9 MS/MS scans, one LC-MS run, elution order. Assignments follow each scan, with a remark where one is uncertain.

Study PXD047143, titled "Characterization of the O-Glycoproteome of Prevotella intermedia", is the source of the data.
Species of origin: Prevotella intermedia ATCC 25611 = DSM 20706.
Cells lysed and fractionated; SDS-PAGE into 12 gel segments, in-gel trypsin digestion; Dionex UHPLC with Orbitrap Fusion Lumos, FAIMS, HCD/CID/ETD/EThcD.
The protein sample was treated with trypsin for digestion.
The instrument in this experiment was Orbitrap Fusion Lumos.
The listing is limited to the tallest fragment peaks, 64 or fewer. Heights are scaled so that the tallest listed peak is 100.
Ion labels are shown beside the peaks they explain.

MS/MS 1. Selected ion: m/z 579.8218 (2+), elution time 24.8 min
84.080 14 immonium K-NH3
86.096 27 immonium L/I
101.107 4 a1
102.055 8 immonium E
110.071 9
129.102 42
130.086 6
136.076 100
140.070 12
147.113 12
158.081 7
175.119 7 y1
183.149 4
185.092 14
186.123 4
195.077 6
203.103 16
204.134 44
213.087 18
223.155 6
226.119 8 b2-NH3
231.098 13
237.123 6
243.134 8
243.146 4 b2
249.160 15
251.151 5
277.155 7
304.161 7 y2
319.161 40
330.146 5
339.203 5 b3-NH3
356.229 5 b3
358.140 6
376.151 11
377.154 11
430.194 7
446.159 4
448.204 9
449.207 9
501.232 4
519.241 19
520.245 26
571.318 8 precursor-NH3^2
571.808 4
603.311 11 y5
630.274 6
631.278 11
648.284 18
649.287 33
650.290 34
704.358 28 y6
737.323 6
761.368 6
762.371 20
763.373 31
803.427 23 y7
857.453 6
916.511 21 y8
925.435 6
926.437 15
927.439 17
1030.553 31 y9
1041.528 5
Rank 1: KNLVTGELER
Posterior probability: 0.90

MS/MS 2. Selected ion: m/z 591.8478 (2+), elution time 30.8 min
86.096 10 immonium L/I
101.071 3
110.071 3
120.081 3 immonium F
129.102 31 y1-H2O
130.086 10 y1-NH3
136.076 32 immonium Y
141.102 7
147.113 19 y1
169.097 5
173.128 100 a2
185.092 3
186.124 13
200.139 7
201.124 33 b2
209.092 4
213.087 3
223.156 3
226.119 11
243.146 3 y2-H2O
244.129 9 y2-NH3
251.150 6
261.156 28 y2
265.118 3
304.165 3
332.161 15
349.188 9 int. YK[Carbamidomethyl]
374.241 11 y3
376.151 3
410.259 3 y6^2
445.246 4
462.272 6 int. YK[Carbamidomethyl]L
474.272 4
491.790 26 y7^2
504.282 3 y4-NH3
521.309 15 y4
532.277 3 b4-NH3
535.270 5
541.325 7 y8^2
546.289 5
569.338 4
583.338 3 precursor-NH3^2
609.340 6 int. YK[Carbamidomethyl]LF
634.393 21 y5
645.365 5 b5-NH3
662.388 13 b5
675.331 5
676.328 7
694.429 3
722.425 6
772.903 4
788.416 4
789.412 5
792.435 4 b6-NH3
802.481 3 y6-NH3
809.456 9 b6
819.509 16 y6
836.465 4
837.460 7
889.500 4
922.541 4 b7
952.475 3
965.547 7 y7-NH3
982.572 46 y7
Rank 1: TVYK[Carbamidomethyl]LFLNK
Posterior probability: 0.90

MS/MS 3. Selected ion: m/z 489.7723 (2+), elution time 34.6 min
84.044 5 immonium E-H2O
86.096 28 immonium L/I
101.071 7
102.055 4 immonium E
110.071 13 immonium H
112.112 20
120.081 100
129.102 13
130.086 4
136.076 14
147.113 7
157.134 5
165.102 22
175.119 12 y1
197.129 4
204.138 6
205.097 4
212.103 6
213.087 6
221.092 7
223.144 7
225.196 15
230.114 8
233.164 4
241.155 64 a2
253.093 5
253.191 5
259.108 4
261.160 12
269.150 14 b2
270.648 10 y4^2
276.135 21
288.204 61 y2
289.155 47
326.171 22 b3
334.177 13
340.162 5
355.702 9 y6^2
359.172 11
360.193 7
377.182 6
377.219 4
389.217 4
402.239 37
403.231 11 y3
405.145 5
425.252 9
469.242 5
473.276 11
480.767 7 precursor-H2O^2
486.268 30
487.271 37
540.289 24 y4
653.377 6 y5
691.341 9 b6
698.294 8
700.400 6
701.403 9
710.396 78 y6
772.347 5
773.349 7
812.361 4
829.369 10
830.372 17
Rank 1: [Delta:H(2)C(2)]-ELGLHDLR
Posterior probability: 0.30

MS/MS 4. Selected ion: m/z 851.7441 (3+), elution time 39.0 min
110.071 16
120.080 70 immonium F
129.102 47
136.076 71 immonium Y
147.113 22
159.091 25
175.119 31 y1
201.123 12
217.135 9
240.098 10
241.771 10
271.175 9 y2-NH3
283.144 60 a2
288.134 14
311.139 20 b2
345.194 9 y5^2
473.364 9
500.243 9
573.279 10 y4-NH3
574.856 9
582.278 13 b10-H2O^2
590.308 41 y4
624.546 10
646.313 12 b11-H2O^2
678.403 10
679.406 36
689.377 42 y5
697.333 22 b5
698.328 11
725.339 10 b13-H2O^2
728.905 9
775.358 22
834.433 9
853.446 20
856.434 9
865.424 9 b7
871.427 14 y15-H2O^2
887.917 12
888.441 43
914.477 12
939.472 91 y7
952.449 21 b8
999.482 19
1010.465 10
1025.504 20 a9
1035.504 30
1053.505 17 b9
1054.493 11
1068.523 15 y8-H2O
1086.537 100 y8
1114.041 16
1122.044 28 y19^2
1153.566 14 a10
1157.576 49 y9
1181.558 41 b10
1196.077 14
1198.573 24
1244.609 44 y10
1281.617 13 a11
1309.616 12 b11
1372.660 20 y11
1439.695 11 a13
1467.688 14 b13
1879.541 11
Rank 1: YFTERPASTQQSAFSYVC[Propionamide]QLR
Posterior probability: 0.70

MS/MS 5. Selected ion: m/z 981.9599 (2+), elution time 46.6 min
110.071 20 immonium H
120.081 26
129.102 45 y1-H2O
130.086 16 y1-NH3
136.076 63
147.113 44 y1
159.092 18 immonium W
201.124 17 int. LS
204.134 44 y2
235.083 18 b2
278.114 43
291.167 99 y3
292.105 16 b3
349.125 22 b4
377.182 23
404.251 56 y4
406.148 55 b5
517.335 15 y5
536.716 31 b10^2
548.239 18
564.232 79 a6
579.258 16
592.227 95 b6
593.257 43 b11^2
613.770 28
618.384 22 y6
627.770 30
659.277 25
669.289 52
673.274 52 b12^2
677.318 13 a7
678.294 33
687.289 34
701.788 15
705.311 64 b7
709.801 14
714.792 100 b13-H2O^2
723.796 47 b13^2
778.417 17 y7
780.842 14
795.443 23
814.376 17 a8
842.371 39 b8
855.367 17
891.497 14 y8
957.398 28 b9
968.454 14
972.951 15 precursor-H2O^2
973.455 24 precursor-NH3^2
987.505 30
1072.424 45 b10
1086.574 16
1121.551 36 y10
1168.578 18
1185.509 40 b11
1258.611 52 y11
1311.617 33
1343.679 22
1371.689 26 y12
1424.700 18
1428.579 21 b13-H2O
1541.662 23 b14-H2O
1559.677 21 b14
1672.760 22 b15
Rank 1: HN[Ammonia-loss]GGGWLHDDLC[Carbamidomethyl]TLLSGK
Posterior probability: 0.75

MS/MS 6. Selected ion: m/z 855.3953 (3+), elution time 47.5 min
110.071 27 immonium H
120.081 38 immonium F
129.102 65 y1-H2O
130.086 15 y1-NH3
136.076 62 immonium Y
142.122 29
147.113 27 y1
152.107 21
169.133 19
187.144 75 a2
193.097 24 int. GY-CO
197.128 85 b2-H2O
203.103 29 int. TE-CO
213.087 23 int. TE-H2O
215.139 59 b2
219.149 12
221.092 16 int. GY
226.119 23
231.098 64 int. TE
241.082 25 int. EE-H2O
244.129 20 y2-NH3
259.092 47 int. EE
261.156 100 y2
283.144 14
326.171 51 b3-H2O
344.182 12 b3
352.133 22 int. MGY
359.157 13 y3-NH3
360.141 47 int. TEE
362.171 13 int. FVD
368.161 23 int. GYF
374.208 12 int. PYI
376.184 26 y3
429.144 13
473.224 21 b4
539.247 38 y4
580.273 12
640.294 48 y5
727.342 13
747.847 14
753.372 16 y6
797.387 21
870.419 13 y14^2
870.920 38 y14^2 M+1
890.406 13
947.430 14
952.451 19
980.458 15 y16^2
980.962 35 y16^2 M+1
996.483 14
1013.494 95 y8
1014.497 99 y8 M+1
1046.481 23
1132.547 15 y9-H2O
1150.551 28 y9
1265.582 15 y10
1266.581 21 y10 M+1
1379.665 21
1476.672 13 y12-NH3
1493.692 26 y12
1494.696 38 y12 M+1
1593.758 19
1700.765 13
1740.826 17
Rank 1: LTEEMGYFVDLDHPYITYDNK picked at isotope +1
Posterior probability: 0.99

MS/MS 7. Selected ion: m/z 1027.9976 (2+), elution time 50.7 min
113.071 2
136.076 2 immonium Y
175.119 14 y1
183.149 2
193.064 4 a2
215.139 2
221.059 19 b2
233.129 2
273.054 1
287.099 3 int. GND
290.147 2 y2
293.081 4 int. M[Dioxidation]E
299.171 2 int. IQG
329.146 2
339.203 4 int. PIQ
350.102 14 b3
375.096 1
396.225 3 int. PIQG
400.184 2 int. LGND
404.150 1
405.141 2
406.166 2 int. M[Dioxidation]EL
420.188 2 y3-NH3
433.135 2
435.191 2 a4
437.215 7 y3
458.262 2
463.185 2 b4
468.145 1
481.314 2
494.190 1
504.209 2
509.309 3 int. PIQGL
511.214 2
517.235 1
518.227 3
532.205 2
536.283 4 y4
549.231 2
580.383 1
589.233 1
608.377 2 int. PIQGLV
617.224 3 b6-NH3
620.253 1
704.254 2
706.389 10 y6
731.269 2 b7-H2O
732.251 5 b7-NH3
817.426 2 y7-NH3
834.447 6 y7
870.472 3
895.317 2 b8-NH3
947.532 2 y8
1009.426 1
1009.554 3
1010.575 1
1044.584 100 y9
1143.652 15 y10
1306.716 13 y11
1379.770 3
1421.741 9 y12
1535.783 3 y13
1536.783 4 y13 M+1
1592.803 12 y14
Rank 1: GM[Dioxidation]ELGNDYVPIQGLVFDR
Posterior probability: 0.90

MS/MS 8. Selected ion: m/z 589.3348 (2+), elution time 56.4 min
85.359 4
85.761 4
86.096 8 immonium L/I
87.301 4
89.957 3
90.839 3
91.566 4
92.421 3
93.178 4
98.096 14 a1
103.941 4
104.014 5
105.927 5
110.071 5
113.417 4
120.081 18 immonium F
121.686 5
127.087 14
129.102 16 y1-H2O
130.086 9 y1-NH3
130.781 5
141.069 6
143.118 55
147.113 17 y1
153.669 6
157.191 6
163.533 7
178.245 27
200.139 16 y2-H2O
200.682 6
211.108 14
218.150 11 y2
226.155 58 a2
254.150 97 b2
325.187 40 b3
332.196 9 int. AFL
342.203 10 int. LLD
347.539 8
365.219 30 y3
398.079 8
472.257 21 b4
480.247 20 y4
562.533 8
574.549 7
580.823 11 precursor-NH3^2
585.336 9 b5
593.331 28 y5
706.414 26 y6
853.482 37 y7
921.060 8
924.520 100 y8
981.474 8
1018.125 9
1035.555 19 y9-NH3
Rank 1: [Delta:H(2)C(2)]-VQAFLLDFAK
Posterior probability: 0.90

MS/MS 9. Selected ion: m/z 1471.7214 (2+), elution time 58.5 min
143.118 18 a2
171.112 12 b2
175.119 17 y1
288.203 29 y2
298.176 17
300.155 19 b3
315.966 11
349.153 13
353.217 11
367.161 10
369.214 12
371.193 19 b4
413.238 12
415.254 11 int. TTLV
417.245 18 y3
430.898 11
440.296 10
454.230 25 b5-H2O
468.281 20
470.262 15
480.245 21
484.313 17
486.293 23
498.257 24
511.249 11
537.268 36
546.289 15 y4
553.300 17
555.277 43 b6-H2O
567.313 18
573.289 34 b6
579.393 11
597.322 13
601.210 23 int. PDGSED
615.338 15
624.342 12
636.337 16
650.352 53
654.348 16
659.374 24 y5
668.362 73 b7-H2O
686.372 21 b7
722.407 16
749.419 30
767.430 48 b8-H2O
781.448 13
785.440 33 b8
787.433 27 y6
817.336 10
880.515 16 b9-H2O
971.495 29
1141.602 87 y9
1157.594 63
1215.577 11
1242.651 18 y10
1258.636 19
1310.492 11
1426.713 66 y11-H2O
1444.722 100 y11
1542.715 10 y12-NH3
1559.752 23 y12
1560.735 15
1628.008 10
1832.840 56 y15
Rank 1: GIEATTLVLPDGSEDW[Oxidation]TPAWQIEELR
Posterior probability: 0.40
Next best: GIEATTLVLPDGSEDWTPAW[Oxidation]QIEELR (prob. 0.30)